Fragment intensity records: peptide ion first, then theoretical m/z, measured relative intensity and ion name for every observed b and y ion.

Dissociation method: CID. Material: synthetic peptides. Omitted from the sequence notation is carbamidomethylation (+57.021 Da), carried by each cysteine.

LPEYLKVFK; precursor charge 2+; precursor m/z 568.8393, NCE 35
211.144  2 "b2",
294.181  3 "y2",
340.187  2 "b3",
393.250  3 "y3",
463.771  4 "y7++",
503.250  12 "b4",
512.297  100 "y8++",
521.345  3 "y4",
616.334  2 "b5",
634.429  4 "y5",
744.429  2 "b6",
797.492  9 "y6",
843.497  3 "b7",
926.535  11 "y7",
990.566  4 "b8",
1023.587  4 "y8"

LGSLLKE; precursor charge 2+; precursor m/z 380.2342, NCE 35
148.060  6 "y1",
171.113  9 "b2",
258.145  3 "b3",
276.155  4 "y2",
295.181  1 "y5++",
371.229  100 "b4",
389.239  7 "y3",
484.313  5 "b5",
502.324  5 "y4",
589.356  18 "y5",
612.408  7 "b6",
646.377  12 "y6"

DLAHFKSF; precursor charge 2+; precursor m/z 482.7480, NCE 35
166.086  19 "y1",
229.118  16 "b2",
253.118  17 "y2",
292.645  2 "b5++",
300.155  11 "b3",
333.174  32 "y5++",
356.692  7 "b6++",
368.692  45 "y6++",
381.213  9 "y3",
400.208  100 "b7++",
425.235  30 "y7++",
437.214  20 "b4",
528.282  29 "y4",
584.283  13 "b5",
665.341  32 "y5",
712.378  26 "b6",
736.378  19 "y6",
799.410  9 "b7"

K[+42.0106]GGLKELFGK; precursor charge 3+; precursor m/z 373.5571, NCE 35
143.081  7 "b3++",
147.113  9 "y1",
176.105  2 "y3++",
199.624  5 "b4++",
204.134  32 "y2",
228.134  9 "b2",
232.647  7 "y4++",
263.671  8 "b5++",
285.156  36 "b3",
297.168  4 "y5++",
328.192  39 "b6++",
351.203  64 "y3",
361.216  15 "y6++",
384.734  15 "b7++",
398.240  38 "b4",
417.758  6 "y7++",
446.269  29 "y8++",
458.269  7 "b8++",
464.287  52 "y4",
474.779  100 "y9++",
486.779  4 "b9++",
526.335  13 "b5",
593.329  41 "y5",
655.377  11 "b6",
721.424  2 "y6",
768.461  6 "b7"